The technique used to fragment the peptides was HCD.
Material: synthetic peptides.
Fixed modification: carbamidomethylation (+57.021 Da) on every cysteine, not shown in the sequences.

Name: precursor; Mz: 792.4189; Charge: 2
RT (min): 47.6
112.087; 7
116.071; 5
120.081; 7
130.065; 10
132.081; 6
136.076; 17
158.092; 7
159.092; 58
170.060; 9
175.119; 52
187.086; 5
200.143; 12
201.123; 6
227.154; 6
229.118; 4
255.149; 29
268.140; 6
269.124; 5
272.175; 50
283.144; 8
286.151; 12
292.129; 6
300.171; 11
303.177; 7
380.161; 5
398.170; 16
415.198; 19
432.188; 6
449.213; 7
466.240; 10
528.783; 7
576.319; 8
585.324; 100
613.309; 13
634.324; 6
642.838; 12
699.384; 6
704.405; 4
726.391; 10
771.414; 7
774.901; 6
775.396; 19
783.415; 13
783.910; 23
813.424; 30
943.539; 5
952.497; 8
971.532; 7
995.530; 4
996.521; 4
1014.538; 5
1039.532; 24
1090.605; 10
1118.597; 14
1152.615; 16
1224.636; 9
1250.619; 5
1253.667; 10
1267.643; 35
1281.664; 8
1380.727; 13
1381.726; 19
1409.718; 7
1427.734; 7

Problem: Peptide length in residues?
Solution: Peptide length = 12 residues.

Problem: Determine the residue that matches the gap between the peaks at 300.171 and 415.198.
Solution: The residue mass of aspartate (D) is 115.027, which matches the gap of 115.027.

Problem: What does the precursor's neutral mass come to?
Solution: Evaluating 2 × (m/z − 1.00728) gives 1582.823 Da.

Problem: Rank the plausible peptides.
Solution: WLDLSRSLFYQR (prob. 0.99)

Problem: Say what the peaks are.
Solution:
112.087 imm. R-NH3
120.081 imm. F
136.076 imm. Y
158.092 y1-NH3
159.092 imm. W
175.119 y1
201.123 internal LS
229.118 internal LD
272.175 a2
286.151 y2-NH3
292.129 internal YQ
300.171 b2
303.177 y2
415.198 b3
449.213 y3-NH3
466.240 y3
528.783 y8^2
576.319 y9-H2O^2
585.324 y9^2
613.309 y4
634.324 y10-NH3^2
642.838 y10^2
699.384 y11^2
726.391 y5
771.414 b6
783.415 prec-H2O^2
783.910 prec-NH3^2
813.424 y6
943.539 a8
952.497 y7-NH3
971.532 b8
1039.532 y8-NH3
1090.605 a9
1118.597 b9
1152.615 y9-NH3
1253.667 a10
1267.643 y10-NH3
1281.664 b10
1380.727 y11-NH3
1381.726 a11
1409.718 b11

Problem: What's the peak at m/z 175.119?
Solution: The ion observed at m/z 175.119 is y1. It represents the last residue (R), charge 1+.

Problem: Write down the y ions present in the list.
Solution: y1, y2, y3, y4, y5, y6, y8, y9, y10 and y11.